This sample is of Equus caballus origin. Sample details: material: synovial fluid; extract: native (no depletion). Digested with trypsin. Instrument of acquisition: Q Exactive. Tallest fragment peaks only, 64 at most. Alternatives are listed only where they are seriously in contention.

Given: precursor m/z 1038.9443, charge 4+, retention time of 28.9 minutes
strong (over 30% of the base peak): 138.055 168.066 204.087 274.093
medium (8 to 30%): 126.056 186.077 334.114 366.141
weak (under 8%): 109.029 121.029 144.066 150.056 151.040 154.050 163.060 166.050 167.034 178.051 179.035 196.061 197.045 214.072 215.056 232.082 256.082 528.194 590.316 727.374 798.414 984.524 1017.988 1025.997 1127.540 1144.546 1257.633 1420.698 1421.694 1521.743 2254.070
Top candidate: SSLNQTYIC(cam)SVAHPASSTK carrying about 2102 Da of N-glycan of unsettled composition - 90%
Fragment ions: 590.32 = y_6, 727.37 = y_7, 798.41 = y_8, 984.52 = y_10, 1144.55 = y_11, 1257.63 = y_12, 1420.70 = y_13, 1521.74 = y_14, 138.06 = HexNAc fragment, 144.07 = HexNAc fragment, 168.07 = HexNAc-2H2O, 186.08 = HexNAc-H2O, 204.09 = HexNAc, 366.14 = HexHexNAc, 528.19 = Hex2HexNAc, 1026.00 = Y0^2, 1127.54 = Y1^2, 2254.07 = Y1, 1421.69 = y_13+i